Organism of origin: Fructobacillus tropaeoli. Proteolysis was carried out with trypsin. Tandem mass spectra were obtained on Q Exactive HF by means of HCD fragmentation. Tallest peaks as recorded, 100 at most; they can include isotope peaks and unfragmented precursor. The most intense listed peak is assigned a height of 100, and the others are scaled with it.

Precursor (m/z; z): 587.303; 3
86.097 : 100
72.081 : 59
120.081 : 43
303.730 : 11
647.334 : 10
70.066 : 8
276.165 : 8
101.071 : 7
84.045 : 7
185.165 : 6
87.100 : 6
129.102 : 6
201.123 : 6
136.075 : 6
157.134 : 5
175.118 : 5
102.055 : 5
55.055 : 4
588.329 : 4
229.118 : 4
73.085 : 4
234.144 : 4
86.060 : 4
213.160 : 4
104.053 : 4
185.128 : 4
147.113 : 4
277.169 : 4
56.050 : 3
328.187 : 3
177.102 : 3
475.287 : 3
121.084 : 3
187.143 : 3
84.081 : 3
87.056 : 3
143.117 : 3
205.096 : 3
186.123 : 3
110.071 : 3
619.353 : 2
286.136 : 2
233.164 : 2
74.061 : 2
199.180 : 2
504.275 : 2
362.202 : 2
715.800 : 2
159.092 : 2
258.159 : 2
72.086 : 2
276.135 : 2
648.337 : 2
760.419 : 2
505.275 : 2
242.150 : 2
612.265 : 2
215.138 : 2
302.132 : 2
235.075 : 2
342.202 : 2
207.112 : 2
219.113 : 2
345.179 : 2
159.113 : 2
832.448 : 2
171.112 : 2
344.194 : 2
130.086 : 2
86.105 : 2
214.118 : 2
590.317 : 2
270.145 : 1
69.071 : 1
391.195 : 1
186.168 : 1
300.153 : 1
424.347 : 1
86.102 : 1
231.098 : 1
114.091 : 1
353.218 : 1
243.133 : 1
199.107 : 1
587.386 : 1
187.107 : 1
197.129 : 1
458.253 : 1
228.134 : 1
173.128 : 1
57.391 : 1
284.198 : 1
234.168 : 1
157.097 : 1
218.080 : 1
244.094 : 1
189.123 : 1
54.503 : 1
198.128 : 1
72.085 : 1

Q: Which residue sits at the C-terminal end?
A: It is lysine (K).

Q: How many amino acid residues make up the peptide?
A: It has 16 residues.

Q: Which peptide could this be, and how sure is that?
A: M(ox)STYLLGFALGDLQSK
Confidence in the match: 99%

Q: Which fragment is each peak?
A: y1^2 74.061, Q-NH3 immonium 84.045, K-NH3 immonium 84.081, L/I immonium 86.097, Q immonium 101.071, M immonium 104.053, F immonium 120.081, F immonium 13C 121.084, y1-H2O 129.102, y1-NH3 130.086, Y immonium 136.075, internal LG-CO 143.117, y1 147.113, internal AL-CO 157.134, internal LG 171.112, internal GF-CO 177.102, internal AL 185.128, internal DL-CO 201.123, internal GF 205.096, internal FA 219.113, internal DL 229.118, y2 234.144, b2 235.075, internal LQ 242.150, internal GFA 276.135, internal LLG 284.198, y3-H2O 344.194, y3-NH3 345.179, y3 362.202, y4-NH3 458.253, y4 475.287, y5 590.317, b5 612.265, y6 647.334, y6 13C 648.337, y7 760.419